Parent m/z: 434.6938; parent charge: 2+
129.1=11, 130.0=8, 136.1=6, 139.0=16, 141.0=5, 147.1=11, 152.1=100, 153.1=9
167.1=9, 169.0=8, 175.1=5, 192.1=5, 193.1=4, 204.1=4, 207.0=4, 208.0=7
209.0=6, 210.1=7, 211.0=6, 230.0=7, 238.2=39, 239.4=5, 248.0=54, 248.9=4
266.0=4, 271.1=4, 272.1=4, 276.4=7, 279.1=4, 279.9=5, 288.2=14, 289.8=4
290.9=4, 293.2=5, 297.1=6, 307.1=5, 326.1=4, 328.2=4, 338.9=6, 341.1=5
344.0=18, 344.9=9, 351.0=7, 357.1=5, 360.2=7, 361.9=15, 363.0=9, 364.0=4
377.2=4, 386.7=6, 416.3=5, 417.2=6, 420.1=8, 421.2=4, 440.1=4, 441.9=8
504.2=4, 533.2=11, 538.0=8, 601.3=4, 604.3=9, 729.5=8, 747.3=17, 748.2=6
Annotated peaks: y(1) (147.1), y(2) (248.0), y(4) (420.1), y(5) (533.2), y(6) (604.3), y(1)-H2O (129.1), b(2)-H3PO4 (167.1), b(3)-H3PO4 (238.2)
Hits:
1. S[Phospho]PALGDTK: 99%
PTMs: phosphorylation on S1 | Matched intensity: 25% | Bonds covered: 5 of 7 | From protein: DNA mismatch repair protein Msh6 (Msh6, P54276) | Residues: 14-21 | Species: Mus musculus | Order not shown by the fragments: S1-P2, G5-D6

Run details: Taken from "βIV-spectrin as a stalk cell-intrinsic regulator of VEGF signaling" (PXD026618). Species: Mus musculus. Sample conditions: material: endothelial cells; extract: phosphopeptide enrichment, TiO2. Instrument = Orbitrap Fusion Lumos. Fragment m/z values are accurate only to about 0.5.